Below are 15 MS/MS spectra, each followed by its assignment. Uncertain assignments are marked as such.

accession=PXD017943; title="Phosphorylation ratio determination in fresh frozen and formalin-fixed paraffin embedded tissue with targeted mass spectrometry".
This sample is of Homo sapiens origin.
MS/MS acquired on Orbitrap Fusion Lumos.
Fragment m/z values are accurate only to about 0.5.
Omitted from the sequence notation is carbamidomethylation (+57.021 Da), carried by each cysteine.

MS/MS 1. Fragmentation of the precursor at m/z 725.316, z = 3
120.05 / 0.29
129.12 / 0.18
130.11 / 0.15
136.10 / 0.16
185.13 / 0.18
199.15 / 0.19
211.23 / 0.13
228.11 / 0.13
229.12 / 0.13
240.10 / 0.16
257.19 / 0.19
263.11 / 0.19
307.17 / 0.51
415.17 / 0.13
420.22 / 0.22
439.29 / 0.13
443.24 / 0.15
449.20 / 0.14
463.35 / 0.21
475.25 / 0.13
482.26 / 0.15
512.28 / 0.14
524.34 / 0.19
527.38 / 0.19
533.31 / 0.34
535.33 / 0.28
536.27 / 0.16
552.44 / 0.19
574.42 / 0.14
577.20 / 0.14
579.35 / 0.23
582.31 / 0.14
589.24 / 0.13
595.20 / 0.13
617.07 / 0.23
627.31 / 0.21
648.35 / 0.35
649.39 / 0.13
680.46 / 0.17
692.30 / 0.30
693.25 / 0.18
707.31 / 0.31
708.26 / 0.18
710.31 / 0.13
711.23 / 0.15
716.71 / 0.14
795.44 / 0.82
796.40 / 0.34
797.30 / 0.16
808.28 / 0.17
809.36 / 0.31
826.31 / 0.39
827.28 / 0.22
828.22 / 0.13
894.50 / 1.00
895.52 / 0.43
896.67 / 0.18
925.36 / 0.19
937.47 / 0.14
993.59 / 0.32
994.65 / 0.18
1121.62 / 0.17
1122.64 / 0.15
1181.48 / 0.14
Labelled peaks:
307.17: y2
420.22: y3
533.31: y4
648.35: y5
795.44: y6
894.50: y7
993.59: y8
1121.62: y9
711.23: b6
826.31: b7
925.36: b8
527.38: b9 2+
1181.48: b10
129.12: y1-H2O
552.44: y9-H2O 2+
199.15: b2-H2O
808.28: b7-H2O
582.31: b10-H2O 2+
120.05: imm F
649.39: y5 isotope
796.40: y6 isotope
895.52: y7 isotope
994.65: y8 isotope
1122.64: y9 isotope
Rank 1: ESS(ph)PDDDVQQVVFDLICK, probability 70% or ES(ph)SPDDDVQQVVFDLICK, probability 25%
Positional isomers that this scan does not fully resolve.

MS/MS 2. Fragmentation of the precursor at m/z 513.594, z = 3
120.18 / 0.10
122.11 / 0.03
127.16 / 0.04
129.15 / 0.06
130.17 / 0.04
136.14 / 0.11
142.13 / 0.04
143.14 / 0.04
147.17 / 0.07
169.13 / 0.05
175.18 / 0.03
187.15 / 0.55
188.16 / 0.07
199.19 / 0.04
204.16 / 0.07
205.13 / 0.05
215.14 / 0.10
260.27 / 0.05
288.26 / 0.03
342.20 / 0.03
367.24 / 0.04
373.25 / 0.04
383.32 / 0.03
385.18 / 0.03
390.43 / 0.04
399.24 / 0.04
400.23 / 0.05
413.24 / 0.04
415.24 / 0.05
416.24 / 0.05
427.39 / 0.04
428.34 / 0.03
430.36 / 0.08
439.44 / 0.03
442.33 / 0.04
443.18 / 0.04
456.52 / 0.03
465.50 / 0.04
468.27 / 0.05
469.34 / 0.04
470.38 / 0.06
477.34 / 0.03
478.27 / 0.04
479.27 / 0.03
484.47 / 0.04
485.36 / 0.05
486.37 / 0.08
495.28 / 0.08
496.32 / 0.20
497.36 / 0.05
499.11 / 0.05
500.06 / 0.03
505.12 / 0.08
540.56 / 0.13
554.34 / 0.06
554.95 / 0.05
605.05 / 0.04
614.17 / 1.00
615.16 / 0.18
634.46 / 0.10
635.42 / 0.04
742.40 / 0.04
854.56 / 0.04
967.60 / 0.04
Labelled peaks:
147.17: y1
260.27: y2
614.17: b6
742.40: b7
967.60: b10-H3PO4
484.47: b10-H3PO4 2+
215.14: a2
615.16: b6 isotope
Rank 1: QNRGASQGVS(ph)LTIK, probability 55% or QNRGASQGVSLT(ph)IK, probability 40%
Positional isomers that this scan does not fully resolve.

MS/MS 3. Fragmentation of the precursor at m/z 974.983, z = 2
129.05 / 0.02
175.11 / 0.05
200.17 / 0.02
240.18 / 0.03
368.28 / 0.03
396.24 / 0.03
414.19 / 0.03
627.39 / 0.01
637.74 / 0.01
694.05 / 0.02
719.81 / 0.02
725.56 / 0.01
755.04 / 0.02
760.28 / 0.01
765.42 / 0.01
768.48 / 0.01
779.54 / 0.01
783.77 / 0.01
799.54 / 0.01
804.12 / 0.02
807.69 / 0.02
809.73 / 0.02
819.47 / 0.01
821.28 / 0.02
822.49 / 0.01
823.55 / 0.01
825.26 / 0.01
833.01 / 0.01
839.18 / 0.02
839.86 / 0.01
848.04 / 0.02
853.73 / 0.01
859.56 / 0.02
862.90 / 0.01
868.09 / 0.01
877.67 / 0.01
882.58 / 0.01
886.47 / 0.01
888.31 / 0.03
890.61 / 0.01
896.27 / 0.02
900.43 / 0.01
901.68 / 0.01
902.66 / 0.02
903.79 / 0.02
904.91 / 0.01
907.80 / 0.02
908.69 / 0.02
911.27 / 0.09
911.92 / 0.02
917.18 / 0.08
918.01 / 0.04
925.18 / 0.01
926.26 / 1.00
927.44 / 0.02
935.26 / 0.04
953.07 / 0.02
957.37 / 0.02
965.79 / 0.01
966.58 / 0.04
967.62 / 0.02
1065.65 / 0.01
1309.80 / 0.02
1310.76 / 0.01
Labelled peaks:
414.19: b5
627.39: y6-H3PO4
396.24: b5-H2O
926.26: p-H3PO4 2+
Rank 1: SSPAAKPGSTPSRPSS(ph)AKR, probability 40% or SSPAAKPGSTPSRPS(ph)SAKR, probability 30% or SSPAAKPGST(ph)PSRPSSAKR, probability 10% or SSPAAKPGSTPS(ph)RPSSAKR, probability 10%
Positional isomers that this scan does not fully resolve.

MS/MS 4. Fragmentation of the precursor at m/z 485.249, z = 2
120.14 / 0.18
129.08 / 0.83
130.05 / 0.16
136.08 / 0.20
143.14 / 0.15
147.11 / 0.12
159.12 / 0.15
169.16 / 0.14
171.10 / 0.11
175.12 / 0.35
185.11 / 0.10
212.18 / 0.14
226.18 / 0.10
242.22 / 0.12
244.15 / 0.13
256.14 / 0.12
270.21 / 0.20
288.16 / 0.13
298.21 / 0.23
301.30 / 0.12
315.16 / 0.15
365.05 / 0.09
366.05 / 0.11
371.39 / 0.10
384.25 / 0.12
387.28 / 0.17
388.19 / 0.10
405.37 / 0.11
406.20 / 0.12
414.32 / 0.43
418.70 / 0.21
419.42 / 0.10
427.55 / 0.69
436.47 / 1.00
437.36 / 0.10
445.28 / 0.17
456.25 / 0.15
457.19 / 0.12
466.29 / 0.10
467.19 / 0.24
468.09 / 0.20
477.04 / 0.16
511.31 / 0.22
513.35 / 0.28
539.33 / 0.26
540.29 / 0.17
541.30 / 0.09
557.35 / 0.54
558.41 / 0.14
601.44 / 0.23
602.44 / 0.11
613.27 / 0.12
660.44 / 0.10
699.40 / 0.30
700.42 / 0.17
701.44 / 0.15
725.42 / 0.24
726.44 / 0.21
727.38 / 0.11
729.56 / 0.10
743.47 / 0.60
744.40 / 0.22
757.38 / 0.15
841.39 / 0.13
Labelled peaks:
175.12: y1
288.16: y2
387.28: y3
841.39: y6
315.16: b2
270.21: y2-H2O
456.25: y4-H3PO4
557.35: y5-H3PO4
743.47: y6-H3PO4
298.21: b2-NH3
436.47: p-H3PO4 2+
159.12: imm W
558.41: y5-H3PO4 isotope
744.40: y6-H3PO4 isotope
Rank 1: KWTS(ph)VIR, probability 85% or KWT(ph)SVIR, probability 15%
Positional isomers that this scan does not fully resolve.
PTMs: phosphorylation on S4; Explained intensity: 32%; Order taken from the database: T3-S4

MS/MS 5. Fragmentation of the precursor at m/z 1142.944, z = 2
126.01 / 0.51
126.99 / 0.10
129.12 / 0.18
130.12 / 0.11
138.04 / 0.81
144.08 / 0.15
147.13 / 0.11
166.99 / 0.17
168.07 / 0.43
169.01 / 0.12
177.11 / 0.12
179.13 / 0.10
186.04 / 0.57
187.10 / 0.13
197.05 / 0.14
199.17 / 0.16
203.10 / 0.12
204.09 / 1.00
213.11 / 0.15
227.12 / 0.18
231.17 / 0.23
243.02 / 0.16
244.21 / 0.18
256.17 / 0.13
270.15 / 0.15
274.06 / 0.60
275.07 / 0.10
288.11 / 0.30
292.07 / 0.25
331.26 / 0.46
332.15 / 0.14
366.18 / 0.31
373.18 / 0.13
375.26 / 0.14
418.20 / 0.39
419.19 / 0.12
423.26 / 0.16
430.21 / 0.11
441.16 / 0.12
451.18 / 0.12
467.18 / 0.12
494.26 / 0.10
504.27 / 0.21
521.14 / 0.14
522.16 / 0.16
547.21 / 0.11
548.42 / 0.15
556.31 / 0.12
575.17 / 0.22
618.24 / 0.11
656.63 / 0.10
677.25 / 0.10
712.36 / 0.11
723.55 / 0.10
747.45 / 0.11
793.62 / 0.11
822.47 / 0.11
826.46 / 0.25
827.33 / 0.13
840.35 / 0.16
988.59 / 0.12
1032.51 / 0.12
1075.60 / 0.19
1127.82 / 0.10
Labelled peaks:
147.13: y1
331.26: y3
418.20: y4
547.21: y5
618.24: y6
747.45: y7
231.17: b2
288.11: b3
451.18: b4
522.16: b5
129.12: y1-H2O
213.11: b2-H2O
270.15: b3-H2O
504.27: b5-H2O
575.17: b6-H2O
203.10: a2
423.26: a4
494.26: a5
712.36: a7
840.35: a8
419.19: y4 isotope
Rank 1: TEGYAAFQEDSS(ph)GDEAESPSK, probability 65% or TEGYAAFQEDS(ph)SGDEAESPSK, probability 30%
Positional isomers that this scan does not fully resolve.

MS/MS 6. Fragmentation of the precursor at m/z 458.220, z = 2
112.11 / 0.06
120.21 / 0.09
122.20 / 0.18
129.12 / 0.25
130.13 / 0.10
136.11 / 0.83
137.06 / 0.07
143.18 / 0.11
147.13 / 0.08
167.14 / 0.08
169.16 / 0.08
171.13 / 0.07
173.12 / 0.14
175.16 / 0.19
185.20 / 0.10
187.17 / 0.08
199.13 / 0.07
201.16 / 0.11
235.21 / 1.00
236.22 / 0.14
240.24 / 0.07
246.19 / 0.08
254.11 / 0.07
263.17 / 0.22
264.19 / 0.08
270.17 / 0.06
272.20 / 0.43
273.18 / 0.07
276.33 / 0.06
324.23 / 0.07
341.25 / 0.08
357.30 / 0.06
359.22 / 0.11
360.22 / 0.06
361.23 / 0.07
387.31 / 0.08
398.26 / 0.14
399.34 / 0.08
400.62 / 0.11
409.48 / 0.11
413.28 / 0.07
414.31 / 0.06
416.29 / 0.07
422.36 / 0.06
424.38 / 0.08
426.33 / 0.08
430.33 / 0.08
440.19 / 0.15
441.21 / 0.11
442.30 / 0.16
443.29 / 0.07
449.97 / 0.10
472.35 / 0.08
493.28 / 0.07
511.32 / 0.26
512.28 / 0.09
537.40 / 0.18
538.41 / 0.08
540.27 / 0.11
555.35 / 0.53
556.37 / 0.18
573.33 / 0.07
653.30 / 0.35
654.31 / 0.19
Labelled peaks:
175.16: y1
272.20: y2
540.27: y4
653.30: y5
263.17: b2
341.25: y3-H3PO4
442.30: y4-H3PO4
555.35: y5-H3PO4
235.21: a2
409.48: p-H3PO4 2+
556.37: y5-H3PO4 isotope
654.31: y5 isotope
Rank 1: YVLTS(ph)PR, probability 95% or YVLT(ph)SPR, probability 5%
Positional isomers that this scan does not fully resolve.
PTMs: phosphorylation on S5; Explained intensity: 39%; Order taken from the database: Y1-V2, T4-S5

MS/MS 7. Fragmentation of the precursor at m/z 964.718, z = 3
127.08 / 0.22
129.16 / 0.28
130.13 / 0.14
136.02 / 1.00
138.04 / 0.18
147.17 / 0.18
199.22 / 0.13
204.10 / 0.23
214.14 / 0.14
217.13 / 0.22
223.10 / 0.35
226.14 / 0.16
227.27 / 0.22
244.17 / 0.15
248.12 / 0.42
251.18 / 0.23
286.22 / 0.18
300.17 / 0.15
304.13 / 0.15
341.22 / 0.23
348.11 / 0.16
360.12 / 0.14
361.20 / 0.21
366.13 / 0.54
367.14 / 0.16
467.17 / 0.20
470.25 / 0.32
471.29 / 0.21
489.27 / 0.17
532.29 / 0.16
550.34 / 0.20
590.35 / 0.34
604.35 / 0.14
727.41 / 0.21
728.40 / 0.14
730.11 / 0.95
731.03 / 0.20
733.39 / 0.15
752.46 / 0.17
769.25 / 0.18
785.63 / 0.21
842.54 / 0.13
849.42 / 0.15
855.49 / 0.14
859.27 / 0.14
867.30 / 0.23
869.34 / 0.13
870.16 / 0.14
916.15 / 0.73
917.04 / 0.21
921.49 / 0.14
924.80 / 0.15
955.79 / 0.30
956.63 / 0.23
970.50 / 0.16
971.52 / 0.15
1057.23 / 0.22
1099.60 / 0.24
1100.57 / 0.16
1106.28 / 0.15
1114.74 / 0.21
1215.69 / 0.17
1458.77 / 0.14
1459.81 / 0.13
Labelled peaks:
147.17: y1
248.12: y2
361.20: y3
489.27: y4
590.35: y5
727.41: y6
855.49: y7
970.50: y8
1099.60: y9
1458.77: y12
730.11: y12 2+
916.15: y15 2+
251.18: b2
366.13: b3
467.17: b4
129.16: y1-H2O
842.54: y14-H2O 2+
348.11: b3-H2O
867.30: b8-H3PO4
223.10: a2
550.34: y9 2+ or b5-H2O
136.02: imm Y
367.14: b3 isotope
1100.57: y9 isotope
1459.81: y12 isotope
Rank 1: YSDTTDS(ph)DPENEPFDEDQHTQITK, probability 75% or YSDTT(ph)DSDPENEPFDEDQHTQITK, probability 20% or YSDT(ph)TDSDPENEPFDEDQHTQITK, probability 5%
Positional isomers that this scan does not fully resolve.

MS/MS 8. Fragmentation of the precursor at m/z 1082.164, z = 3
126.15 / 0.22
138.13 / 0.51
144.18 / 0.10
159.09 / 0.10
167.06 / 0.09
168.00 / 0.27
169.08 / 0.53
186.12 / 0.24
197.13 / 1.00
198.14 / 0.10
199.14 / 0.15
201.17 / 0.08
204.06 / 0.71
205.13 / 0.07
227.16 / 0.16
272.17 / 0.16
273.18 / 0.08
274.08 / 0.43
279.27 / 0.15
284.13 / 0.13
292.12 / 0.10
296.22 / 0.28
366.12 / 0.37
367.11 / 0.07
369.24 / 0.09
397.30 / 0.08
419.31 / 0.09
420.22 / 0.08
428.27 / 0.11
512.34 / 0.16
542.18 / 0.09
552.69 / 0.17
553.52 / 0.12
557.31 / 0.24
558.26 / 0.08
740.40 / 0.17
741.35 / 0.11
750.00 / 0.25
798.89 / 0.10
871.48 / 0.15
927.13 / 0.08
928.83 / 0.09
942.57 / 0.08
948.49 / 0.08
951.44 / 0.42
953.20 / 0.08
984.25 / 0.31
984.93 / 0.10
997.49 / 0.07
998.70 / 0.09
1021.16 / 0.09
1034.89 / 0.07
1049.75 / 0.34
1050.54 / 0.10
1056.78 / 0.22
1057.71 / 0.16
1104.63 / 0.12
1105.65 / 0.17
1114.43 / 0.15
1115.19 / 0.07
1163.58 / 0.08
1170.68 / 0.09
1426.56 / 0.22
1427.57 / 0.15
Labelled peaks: none
Rank 1: unidentified

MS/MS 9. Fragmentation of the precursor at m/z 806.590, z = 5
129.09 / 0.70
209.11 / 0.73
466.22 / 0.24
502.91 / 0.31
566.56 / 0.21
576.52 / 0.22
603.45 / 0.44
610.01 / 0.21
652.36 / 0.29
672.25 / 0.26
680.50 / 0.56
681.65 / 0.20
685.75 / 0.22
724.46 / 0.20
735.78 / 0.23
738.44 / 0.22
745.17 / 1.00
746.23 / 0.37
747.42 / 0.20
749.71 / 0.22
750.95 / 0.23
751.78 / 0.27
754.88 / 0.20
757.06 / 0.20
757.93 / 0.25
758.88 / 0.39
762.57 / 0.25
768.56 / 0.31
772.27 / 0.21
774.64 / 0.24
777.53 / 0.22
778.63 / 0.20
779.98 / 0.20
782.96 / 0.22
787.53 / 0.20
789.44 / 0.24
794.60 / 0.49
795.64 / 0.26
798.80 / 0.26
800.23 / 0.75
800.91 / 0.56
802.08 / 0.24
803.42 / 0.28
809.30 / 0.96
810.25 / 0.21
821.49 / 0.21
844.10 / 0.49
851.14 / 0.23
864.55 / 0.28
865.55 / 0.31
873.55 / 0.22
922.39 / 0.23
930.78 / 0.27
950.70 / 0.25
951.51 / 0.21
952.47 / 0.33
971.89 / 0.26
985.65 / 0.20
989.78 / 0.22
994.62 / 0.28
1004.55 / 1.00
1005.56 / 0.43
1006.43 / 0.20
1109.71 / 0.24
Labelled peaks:
466.22: y4
794.60: y7
1004.55: y9
502.91: y9 2+
680.50: y13 2+
745.17: y14 2+
994.62: y18 2+
209.11: b2
738.44: b8
800.23: b15 2+
851.14: b16 2+
762.57: b21 3+
971.89: b18 2+ or y26 3+
795.64: y7 isotope
1005.56: y9 isotope
Rank 1: AHTGDGAKPDS(ph)PQKETLEVENQQEGGLKPLAQEHGPR, probability 95%
PTMs: phosphorylation on S11; Explained intensity: 34%; Order taken from the database: A1-H2, T3-K8, P9-E15, L17-V19, E20-N21, G25-K28, P29-L30, A31-E33, H34-R37

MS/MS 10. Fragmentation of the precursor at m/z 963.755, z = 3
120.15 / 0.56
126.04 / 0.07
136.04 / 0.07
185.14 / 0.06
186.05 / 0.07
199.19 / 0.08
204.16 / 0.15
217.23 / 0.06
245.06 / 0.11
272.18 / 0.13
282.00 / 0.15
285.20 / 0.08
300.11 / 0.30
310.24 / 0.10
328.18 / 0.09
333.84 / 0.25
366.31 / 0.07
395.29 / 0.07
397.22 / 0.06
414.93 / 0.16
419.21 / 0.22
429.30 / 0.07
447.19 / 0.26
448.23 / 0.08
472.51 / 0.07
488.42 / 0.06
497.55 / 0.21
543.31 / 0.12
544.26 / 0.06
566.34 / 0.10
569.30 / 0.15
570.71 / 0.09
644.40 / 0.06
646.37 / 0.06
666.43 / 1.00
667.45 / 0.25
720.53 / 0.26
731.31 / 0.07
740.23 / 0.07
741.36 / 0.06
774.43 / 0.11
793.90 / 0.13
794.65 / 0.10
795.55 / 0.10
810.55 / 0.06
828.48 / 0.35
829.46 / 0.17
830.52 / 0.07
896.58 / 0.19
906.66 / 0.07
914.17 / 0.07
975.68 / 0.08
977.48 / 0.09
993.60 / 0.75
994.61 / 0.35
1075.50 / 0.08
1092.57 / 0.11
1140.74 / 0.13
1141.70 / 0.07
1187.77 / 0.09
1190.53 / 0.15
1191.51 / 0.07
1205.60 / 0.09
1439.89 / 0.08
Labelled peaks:
272.18: y2
472.51: y4
569.30: y5
285.20: y5 2+
666.43: y6
333.84: y6 2+
896.58: y8
993.60: y9
497.55: y9 2+
1140.74: y10
1439.89: y13
720.53: y13 2+
793.90: y14 2+
1075.50: b9
1190.53: b10
975.68: y9-H2O
977.48: b9-H3PO4
1092.57: b10-H3PO4
1205.60: b11-H3PO4
774.43: b6 or b13 2+
120.15: imm F
667.45: y6 isotope
994.61: y9 isotope
1141.70: y10 isotope
1191.51: b10 isotope
Rank 1: TS(ph)FDQDSDVDIFPSDFPTEPPSLPR, probability 50% or T(ph)SFDQDSDVDIFPSDFPTEPPSLPR, probability 40% or TSFDQDS(ph)DVDIFPSDFPTEPPSLPR, probability 5%
Positional isomers that this scan does not fully resolve.

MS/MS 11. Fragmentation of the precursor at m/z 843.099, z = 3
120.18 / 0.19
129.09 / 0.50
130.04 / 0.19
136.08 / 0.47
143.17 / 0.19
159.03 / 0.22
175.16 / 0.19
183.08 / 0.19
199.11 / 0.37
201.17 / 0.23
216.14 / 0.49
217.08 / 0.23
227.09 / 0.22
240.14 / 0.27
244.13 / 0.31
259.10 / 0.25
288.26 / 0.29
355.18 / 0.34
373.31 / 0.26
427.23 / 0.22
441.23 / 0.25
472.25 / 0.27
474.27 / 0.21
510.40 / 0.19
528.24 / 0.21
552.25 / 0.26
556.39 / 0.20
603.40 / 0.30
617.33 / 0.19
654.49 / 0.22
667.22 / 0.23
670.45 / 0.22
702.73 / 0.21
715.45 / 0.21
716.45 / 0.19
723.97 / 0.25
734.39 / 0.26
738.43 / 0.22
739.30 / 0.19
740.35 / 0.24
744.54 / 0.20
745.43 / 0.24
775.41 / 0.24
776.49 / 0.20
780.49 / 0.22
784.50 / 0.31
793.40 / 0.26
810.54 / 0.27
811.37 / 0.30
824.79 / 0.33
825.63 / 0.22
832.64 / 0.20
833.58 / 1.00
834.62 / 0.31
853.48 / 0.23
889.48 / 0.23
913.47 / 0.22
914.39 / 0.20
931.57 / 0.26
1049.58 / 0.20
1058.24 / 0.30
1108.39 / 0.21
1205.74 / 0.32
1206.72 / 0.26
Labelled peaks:
175.16: y1
617.33: y5
853.48: y7
1205.74: y11
603.40: y11 2+
723.97: y13 2+
780.49: y14 2+
216.14: b2
740.35: b6
1058.24: y19-H3PO4 2+
199.11: b2-NH3
427.23: b4-NH3 or y7 2+
810.54: p-H3PO4 3+
1206.72: y11 isotope
Rank 1: SQVET(ph)DDLILKPGVVHVIDVDR, probability 98%
PTMs: phosphorylation on T5; Explained intensity: 23%; Order taken from the database: S1-Q2, V3-D6, D7-L8, L10-K11, P12-V15, H16-V17, I18-D21

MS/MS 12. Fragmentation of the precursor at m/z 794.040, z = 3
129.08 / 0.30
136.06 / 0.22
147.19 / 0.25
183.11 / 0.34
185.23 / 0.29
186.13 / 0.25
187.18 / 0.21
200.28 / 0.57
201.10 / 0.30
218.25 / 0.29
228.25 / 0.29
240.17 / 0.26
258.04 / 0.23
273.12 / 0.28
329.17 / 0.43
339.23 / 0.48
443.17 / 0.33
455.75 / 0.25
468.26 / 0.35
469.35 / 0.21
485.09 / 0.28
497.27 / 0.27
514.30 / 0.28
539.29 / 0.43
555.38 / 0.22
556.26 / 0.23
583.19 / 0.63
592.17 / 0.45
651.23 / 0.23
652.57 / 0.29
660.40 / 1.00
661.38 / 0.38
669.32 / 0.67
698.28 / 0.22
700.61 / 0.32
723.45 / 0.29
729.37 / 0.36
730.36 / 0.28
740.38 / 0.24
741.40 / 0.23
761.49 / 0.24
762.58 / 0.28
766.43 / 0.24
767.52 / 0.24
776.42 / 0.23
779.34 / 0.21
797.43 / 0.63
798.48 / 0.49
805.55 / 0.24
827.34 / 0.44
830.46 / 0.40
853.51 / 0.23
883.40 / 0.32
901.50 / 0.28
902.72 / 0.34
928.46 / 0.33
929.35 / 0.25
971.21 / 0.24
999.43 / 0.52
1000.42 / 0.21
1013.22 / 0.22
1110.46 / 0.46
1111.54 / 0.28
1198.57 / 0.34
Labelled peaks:
147.19: y1
218.25: y2
660.40: y6
827.34: y7
928.46: y8
999.43: y9
1198.57: y11
1013.22: y20 2+
228.25: b2
485.09: b4
556.26: b5
669.32: b6
740.38: b7
797.43: b8
592.17: b12 2+
129.08: y1-H2O
729.37: y7-H3PO4
830.46: y8-H3PO4
901.50: y9-H3PO4
723.45: b7-NH3
779.34: b8-H2O
200.28: a2 or y2-H2O
761.49: p-H3PO4 3+
661.38: y6 isotope
929.35: y8 isotope
1000.42: y9 isotope
Rank 1: QVQEAIAGISNAAQATS(ph)PTDEAK, probability 95%
PTMs: phosphorylation on S17; Explained intensity: 46%; Order taken from the database: Q1-V2, I9-A12, A13-Q14, P18-E21

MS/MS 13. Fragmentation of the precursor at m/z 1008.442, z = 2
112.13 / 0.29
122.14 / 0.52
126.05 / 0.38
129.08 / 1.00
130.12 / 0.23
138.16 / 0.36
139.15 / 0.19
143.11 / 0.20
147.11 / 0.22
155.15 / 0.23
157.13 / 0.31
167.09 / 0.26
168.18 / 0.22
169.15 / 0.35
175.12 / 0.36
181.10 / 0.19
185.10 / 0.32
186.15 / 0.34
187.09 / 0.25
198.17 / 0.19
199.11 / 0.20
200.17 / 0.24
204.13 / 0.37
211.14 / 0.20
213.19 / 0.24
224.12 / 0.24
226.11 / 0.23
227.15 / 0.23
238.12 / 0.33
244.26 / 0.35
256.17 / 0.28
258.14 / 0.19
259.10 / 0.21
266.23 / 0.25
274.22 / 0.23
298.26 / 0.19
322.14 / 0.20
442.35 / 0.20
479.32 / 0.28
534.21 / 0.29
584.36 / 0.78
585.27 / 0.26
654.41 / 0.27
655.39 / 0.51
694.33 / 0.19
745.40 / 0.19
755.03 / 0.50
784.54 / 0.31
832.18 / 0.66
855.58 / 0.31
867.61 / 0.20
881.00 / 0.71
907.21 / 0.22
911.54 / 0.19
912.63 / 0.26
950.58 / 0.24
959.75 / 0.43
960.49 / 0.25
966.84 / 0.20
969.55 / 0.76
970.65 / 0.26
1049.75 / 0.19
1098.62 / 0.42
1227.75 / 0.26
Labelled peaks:
175.12: y1
584.36: y6
655.39: y7
784.54: y8
855.58: y9
912.63: y10
969.55: y11
1098.62: y12
1227.75: y13
881.00: y18 2+
185.10: b2
256.17: b3
755.03: y16-H3PO4 2+
867.61: y19-H3PO4 2+
167.09: b2-H2O
238.12: b3-H2O
479.32: b6-H3PO4
157.13: a2
832.18: y18-H3PO4 2+ or y17 2+
959.75: p-H3PO4 2+
585.27: y6 isotope
970.65: y11 isotope
Rank 1: SPAPGS(ph)PDEEGGAEAPAAGIR, probability 98%
PTMs: phosphorylation on S6; Explained intensity: 44%; Order taken from the database: S1-P2, P4-D8, P16-I20

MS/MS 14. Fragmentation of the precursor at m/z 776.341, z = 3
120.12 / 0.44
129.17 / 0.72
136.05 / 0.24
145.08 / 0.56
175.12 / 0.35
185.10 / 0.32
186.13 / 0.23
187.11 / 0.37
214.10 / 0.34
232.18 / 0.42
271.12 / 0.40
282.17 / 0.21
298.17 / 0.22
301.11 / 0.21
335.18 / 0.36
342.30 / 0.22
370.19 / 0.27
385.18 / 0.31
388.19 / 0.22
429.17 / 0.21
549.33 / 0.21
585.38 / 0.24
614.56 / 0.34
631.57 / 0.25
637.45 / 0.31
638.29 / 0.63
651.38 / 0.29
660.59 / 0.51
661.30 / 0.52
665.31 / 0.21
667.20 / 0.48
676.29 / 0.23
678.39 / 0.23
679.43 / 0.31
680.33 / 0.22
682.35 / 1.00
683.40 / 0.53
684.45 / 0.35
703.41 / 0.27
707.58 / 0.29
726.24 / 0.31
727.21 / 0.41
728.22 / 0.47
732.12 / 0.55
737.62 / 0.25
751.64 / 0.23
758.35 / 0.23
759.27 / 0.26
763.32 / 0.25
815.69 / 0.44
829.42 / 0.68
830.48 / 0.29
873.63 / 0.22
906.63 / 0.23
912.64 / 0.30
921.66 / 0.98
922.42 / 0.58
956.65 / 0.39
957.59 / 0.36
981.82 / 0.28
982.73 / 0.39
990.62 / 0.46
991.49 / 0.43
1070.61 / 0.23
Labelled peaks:
271.12: y2
136.05: y2 2+
385.18: y3
585.38: y5
682.35: y6
829.42: y7
1070.61: y9
707.58: y12 2+
815.69: y14 2+
921.66: y16 2+
145.08: b2
232.18: b3
732.12: b20 3+
665.31: y6-NH3
912.64: y16-H2O 2+
214.10: b3-H2O
301.11: b4-H2O
388.19: b5-H3PO4
906.63: b17-H2O 2+
120.12: imm F
683.40: y6 isotope
830.48: y7 isotope
Rank 1: SGSSS(ph)PDSEITELKFPSINHD, probability 45% or SGSS(ph)SPDSEITELKFPSINHD, probability 30% or SGS(ph)SSPDSEITELKFPSINHD, probability 15%
Positional isomers that this scan does not fully resolve.

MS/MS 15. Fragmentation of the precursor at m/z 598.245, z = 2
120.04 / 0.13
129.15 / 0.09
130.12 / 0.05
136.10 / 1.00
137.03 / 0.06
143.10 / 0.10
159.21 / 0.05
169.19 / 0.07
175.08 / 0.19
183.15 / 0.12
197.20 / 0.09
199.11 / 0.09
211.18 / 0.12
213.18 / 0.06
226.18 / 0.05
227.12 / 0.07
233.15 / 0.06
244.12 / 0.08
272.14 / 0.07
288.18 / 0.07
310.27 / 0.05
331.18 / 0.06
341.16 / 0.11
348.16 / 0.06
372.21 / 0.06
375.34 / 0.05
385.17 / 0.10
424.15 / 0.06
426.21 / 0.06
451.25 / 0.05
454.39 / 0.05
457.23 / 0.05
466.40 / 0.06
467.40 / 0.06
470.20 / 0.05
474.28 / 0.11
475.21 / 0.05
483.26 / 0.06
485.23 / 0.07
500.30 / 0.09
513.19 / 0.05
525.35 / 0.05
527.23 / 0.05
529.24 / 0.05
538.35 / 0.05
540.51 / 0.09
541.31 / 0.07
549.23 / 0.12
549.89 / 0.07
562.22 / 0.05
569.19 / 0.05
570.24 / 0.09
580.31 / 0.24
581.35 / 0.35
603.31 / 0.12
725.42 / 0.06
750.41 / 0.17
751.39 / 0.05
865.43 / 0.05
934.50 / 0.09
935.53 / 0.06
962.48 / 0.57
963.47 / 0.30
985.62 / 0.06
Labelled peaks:
175.08: y1
288.18: y2
474.28: y3
603.31: y4
750.41: y5
865.43: y6
331.18: b2
457.23: y3-NH3
934.50: y7-H3PO4
233.15: b2-H3PO4
348.16: b3-H3PO4
549.23: p-H3PO4 2+
120.04: imm F
159.21: imm W
475.21: y3 isotope
751.39: y5 isotope
935.53: y7-H3PO4 isotope
Rank 1: YS(ph)DFEWLR, probability 99%
PTMs: phosphorylation on S2; Explained intensity: 22%; Order taken from the database: Y1-S2